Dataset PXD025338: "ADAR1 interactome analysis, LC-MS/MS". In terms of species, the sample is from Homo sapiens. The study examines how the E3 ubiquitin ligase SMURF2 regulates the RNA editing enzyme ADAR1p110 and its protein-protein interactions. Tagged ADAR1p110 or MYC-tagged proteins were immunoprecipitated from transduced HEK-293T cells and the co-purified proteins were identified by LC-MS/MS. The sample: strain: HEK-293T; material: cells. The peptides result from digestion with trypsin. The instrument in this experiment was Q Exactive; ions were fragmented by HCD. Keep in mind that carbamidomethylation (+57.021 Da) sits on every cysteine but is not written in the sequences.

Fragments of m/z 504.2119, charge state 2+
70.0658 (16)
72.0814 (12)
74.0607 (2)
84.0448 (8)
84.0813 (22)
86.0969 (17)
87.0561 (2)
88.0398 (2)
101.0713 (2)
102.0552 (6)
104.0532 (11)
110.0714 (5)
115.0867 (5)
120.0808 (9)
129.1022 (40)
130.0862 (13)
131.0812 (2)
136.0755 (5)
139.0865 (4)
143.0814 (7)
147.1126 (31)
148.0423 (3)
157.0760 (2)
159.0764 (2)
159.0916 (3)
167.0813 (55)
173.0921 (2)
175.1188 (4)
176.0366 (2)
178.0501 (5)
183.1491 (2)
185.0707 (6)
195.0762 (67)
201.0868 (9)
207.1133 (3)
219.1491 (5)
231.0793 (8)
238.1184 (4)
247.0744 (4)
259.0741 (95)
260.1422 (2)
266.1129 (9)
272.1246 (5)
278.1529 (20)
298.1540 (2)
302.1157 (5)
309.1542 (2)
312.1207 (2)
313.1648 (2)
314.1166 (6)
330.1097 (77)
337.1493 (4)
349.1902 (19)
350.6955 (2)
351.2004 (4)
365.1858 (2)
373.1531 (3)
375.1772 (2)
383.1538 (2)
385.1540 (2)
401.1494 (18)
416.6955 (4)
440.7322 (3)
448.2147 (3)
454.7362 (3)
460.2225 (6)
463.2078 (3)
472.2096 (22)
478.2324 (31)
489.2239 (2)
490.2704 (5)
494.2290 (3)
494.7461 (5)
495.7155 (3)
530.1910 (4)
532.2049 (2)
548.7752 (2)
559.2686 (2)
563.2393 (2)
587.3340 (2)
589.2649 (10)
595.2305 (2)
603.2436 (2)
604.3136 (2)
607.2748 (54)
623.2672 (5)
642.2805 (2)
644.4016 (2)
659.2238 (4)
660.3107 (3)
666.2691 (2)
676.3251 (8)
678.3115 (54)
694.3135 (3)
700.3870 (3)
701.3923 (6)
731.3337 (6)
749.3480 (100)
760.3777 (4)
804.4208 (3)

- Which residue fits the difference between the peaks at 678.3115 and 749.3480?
  The distance between the peaks is 71.0365, which fits the residue mass of alanine (A), 71.0371.

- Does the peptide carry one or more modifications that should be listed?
  Yes. Mods: cyclisation to pyroglutamate on the N-terminus and oxidation on M2.

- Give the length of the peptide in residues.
  Residues: 9.

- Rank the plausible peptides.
  (pyro)-QM(ox)AAEEAMK, probability 99%

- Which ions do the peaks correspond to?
  a1 at 84.0448, imm K-17 at 84.0813, imm Q at 101.0713, imm E at 102.0552, imm M at 104.0532, internal AA-28 at 115.0867, y1-18 at 129.1022, y1-17 at 130.0862, internal AA at 143.0814, y1 at 147.1126, internal AE-28 at 173.0921, b2-64 at 195.0762, internal AE at 201.0868, a2 at 231.0793, b2 at 259.0741, y2-18 at 260.1422, b3-64 at 266.1129, internal AAE at 272.1246, y2 at 278.1529, a3 at 302.1157, b3 at 330.1097, b4-64 at 337.1493, y3 at 349.1902, a4 at 373.1531, y7^2 at 375.1772, b4 at 401.1494, y4-18 at 460.2225, prec-64^2 at 472.2096, y4 at 478.2324, b5 at 530.1910, y5-18 at 589.2649, b6-64 at 595.2305, y5 at 607.2748, b7-64 at 666.2691, y6 at 678.3115, y7-18 at 731.3337, y7 at 749.3480